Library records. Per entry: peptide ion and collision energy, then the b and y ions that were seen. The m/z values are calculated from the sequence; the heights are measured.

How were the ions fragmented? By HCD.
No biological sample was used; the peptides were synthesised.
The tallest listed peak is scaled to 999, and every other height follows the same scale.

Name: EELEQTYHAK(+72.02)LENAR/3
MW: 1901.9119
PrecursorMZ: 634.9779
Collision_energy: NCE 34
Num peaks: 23
175.119 131 y1
246.156 45 y2
259.092 340 b2
360.199 180 y3
372.177 38 b3
489.242 276 y4
501.219 10 b4
505.773 669 y8++
587.304 208 y9++
602.326 380 y5
637.828 297 y10++
701.857 200 y11++
730.325 33 b6
766.379 365 y12++
772.367 39 b12++
802.442 546 y6
822.921 299 y13++
873.479 999 y7
887.442 22 y14++
1010.538 540 y8
1173.601 238 y9
1274.649 151 y10
1402.707 18 y11

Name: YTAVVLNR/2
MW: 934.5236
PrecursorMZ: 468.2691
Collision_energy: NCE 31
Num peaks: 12
175.119 533 y1
265.118 256 b2
289.162 131 y2
300.695 7 y5++
336.155 79 b3
336.214 6 y6++
402.246 174 y3
501.314 506 y4
600.383 732 y5
671.420 999 y6
761.419 13 b7
772.468 261 y7

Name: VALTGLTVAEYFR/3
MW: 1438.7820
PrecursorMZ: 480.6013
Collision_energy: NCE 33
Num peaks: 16
171.113 191 b2
175.119 184 y1
284.197 48 b3
322.187 96 y2
385.245 57 b4
442.266 94 b5
485.251 442 y3
555.350 37 b6
614.293 484 y4
656.398 33 b7
685.330 999 y5
784.399 258 y6
885.446 116 y7
998.531 11 y8
1055.552 72 y9
1156.600 20 y10

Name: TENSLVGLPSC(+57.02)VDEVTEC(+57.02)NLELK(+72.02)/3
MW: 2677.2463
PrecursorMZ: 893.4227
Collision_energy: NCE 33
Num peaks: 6
110.071 999 y1++
219.134 835 y1
332.218 583 y2
545.257 641 b5
998.515 691 b10
1158.546 352 b11

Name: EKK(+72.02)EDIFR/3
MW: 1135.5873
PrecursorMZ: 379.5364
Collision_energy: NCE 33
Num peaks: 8
161.597 11 y2++
175.119 736 y1
322.187 999 y2
435.271 283 y3
458.261 35 b3
550.298 141 y4
679.341 36 y5
879.457 25 y6